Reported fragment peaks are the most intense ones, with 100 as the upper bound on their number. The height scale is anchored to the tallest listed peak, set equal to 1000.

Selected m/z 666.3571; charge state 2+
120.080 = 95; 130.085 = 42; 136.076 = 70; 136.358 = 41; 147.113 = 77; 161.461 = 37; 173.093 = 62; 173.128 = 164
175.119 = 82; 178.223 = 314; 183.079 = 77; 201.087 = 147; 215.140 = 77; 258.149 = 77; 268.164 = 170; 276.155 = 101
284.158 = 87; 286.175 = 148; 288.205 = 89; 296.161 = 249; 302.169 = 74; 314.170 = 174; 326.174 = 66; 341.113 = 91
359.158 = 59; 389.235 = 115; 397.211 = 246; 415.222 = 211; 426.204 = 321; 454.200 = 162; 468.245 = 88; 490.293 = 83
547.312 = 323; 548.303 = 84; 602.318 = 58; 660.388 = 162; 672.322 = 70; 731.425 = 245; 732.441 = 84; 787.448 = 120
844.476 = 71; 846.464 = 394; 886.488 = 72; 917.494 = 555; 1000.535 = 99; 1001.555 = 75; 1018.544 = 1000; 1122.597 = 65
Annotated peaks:
130.085	y1-NH3
147.113	y1
173.093	a2
183.079	b2-H2O
201.087	b2
215.140	IT internal
258.149	y2-H2O
276.155	y2
286.175	a3
296.161	b3-H2O
302.169	SIT internal
314.170	b3
359.158	TADA internal
389.235	y3
397.211	b4-H2O
415.222	b4
468.245	b5-H2O
490.293	y4
547.312	y5
660.388	y6
672.322	b7
731.425	y7
846.464	y8
917.494	y9
1000.535	y10-H2O
1018.544	y10
Likeliest peptide: (+42.01)-ASITADALGTLEK (very strong)
Molecular formula: C57H98N14O22
Theoretical neutral mass: 1330.6980 Da
Share of listed intensity explained: 67%
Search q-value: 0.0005
Protein: Glycerol-3-phosphate dehydrogenase [NAD(+)] (T1UMM2)
Location: 2-14
Residues the ladder does not order: A1-S2

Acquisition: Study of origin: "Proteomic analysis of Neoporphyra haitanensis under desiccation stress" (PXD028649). Organism of origin: Pyropia haitanensis. Sample details: material: thalli; treatment: desiccation to 5% relative water content. The protease here was trypsin. Instrument: Orbitrap Fusion Lumos (fragmentation by HCD).